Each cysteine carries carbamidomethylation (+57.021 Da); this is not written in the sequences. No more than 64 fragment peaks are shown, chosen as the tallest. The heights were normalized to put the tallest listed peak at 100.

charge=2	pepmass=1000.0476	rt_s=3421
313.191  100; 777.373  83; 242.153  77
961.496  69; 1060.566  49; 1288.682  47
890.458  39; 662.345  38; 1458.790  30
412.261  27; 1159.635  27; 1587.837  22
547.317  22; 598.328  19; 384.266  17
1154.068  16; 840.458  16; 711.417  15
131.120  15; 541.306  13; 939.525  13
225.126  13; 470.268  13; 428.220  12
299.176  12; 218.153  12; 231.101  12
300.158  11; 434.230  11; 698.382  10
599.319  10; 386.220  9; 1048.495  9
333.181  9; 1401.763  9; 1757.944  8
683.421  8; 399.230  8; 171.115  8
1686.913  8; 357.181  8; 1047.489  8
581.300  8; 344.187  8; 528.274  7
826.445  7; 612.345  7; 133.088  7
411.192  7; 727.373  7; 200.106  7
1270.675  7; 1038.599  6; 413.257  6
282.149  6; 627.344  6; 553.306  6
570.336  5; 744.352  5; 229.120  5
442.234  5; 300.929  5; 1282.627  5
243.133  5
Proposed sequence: IQAVEGIEVVAIN(+0.98)DLTDAK
P(correct): 99%
Modified residues: deamidation on N13; Elemental formula: C87H147N21O32; Calculated mass: 1998.0521 Da; Matched intensity: 82%; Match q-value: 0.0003; Protein: Glyceraldehyde-3-phosphate dehydrogenase (gap, A0A2R7ZY66); Protein positions: 21-39; Organism: Carnobacterium divergens; Neutral mass: 1998.081 Da; Stretches of unproven order: I1-Q2, A18-K19
Peaks accounted for:
171.12: int AV
200.11: int QA
218.15: y2
225.13: b2-NH3
229.12: int VE
242.15: b2
282.15: int AVE-H2O
299.18: int QAV
300.16: int AVE
313.19: b3
333.18: y3
357.18: int AVEG
384.27: a4
399.23: int VEGI
412.26: b4
428.22: int QAVE
434.23: y4
541.31: b5
547.32: y5
570.34: a6
581.30: b6-NH3
598.33: b6
662.35: y6
683.42: a7
711.42: b7
777.37: y7
840.46: b8
890.46: y8
939.53: b9
961.50: y9
1038.60: b10
1060.57: y10
1159.64: y11
1270.68: y12-H2O
1288.68: y12
1401.76: y13
1458.79: y14
1587.84: y15
1686.91: y16
1757.94: y17

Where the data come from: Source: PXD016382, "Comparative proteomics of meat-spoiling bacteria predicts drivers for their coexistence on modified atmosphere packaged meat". Sample details: material: bacterial cells; medium: meat simulation medium; time: exponential growth phase. Protease for the digest: trypsin. Recorded with HCD fragmentation (instrument: Q Exactive HF-X).